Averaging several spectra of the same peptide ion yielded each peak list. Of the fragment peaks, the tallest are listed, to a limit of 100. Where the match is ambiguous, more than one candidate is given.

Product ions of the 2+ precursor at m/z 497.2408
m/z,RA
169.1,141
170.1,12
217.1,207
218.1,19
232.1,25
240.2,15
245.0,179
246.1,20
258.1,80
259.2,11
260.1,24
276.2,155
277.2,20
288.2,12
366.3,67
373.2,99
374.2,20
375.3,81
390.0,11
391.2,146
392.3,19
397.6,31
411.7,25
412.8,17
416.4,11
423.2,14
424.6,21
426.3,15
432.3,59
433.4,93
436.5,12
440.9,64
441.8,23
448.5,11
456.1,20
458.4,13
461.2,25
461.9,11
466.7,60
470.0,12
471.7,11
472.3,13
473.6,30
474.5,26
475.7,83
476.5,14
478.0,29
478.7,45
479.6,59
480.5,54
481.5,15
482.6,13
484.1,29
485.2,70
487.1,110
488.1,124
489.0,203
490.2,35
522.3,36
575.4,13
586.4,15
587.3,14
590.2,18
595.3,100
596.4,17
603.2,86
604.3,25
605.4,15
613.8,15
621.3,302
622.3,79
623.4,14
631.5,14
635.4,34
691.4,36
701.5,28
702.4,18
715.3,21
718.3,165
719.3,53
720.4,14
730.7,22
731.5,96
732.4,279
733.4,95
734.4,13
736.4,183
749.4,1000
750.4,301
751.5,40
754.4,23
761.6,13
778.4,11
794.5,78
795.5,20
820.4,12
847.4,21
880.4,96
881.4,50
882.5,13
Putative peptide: IMQMVDEK (prob. 99%)
Molecular formula: C41H72N10O14S2
Matched intensity: 57%
Backbone bonds with an ion: 6 of 7
From protein: Acid ceramidase (Asah1, Q6P7S1)
Position in protein: 92-99
Peak labels: {"a2": 217.1, "b2": 245.0, "y2-H2O": 258.1, "y2": 276.2, "b3": 373.2, "y6++": 375.3, "y3": 391.2, "y3 13C": 392.3, "parent-H2O++": 488.1, "b5 or y5-H2O": 603.2, "y5": 621.3, "y5 13C": 622.3, "b6": 718.3, "b6 13C": 719.3, "y6-NH3": 732.4, "y6-NH3 13C": 733.4, "y6": 749.4, "y6 13C": 750.4, "b7": 847.4, "y7": 880.4, "y7 13C": 881.4}

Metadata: This one is from Rattus norvegicus. The peptide ions were fragmented by CID. MS2 resolution: low (0.5 m/z tolerance).